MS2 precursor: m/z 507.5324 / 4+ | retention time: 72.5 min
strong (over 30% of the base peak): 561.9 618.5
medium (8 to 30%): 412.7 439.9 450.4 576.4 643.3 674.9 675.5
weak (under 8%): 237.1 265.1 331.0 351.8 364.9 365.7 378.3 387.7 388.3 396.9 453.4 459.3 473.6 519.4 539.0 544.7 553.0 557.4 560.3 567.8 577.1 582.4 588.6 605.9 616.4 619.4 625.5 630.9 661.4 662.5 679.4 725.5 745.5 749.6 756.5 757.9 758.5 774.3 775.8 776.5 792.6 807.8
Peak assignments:
| m/z | ion |
|---|---|
| 519.4 | y4 |
| 439.9 | y7++ +PYV |
| 561.9 | y9++ +ED |
| 412.7 | y10+++ +L |
| 674.9 | y11++ +I |
| 450.4 | y11+++ |
| 725.5 | y12++ +T |
| 265.1 | b2 +TY |
| 679.4 | b6 |
| 792.6 | b7 +I |
| 453.4 | b8++ +L |
| 459.3 | b4-H2O |
| 560.3 | b5-H2O |
| 661.4 | b6-H2O |
| 237.1 | a2 |
| 618.5 | y5 or y10++ |
| 662.5 | b6-H2O isotope |
Rank 1: TYIVTTILEDPYVMLKK [very high]
Modifications: none
Elemental formula: C95H155N19O27S
Theoretical neutral mass: 2026.1061 Da
Matched intensity: 65%
Bonds covered: 7 of 16
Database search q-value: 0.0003
Neutral mass: 2026.100 Da
Order taken from the database: T1-Y2, I3-T5, E9-D10, P11-V13, M14-K17

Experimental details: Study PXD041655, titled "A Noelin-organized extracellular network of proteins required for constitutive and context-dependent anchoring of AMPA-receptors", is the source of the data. The study's record names Mus musculus and Rattus norvegicus. Conditions of this sample: method: Orbitrap Elite, nanoLC-MS/MS, CID top-10, positive; genotype: Noelin-1/2/3 triple knockout; treatment: affinity purification with anti-GluA1-4 antibody mix. The peptides come from proteins digested with trypsin. Fragmentation technique: CID. Expect fragment mass errors of up to 0.5 m/z.